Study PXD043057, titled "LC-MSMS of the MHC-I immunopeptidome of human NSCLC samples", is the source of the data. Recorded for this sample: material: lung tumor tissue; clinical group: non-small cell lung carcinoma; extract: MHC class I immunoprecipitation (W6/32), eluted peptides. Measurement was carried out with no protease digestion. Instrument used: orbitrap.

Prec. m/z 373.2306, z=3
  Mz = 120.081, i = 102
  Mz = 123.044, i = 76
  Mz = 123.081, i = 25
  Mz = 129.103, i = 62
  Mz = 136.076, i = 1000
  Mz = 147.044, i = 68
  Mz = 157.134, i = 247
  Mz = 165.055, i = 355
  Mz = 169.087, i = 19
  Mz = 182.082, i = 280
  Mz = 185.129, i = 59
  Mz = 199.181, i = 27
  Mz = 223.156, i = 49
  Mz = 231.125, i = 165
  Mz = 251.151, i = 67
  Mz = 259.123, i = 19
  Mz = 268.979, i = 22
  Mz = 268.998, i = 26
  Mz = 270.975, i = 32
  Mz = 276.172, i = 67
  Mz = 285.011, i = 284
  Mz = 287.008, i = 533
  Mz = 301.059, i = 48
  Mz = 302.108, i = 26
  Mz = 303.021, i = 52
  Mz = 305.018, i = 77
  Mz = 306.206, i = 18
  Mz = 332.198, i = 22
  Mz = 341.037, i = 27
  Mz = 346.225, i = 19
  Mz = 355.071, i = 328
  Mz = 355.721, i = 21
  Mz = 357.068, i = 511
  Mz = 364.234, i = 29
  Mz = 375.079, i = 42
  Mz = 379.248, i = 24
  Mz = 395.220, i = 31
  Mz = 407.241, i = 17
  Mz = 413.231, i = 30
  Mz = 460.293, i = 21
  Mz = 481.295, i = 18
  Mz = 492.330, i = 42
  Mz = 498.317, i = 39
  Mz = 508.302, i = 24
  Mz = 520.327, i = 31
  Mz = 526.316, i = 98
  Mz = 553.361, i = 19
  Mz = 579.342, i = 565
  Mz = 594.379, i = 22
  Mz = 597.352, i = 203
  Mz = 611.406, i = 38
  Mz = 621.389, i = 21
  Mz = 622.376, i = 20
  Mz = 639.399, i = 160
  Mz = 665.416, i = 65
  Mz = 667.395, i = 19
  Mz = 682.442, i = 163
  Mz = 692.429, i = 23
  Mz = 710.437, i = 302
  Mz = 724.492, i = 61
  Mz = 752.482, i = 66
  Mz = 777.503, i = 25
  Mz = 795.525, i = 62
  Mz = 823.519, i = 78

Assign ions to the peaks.
182.082 [y1+], 185.129 [b2+], 332.198 [b3+], 460.293 [b4+], 597.352 [b5+], 710.437 [b6+], 355.721 [b6++], 823.519 [b7+], 579.342 [b5-H2O+], 692.429 [b6-H2O+], 157.134 [a2+], 682.442 [a6+], 795.525 [a7+], 223.156 [internal HI-CO], 251.151 [internal HI], 276.172 [internal FK], 364.234 [internal HIL], 379.248 [internal KHI], 413.231 [internal FKH], 492.330 [internal KHIL], 526.316 [internal LFKH], 120.081 [Imm-F], 136.076 [Imm-Y]

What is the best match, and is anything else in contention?
ALFKHILLY (confidence 99%)

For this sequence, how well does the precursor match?
Computed m/z 373.2305, giving +0.4 ppm error.

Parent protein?
Protein DOP1B (DOP1B, Q9Y3R5), residues 1223 to 1231.

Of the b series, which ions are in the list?
b2, b3, b4, b5, b6 and b7.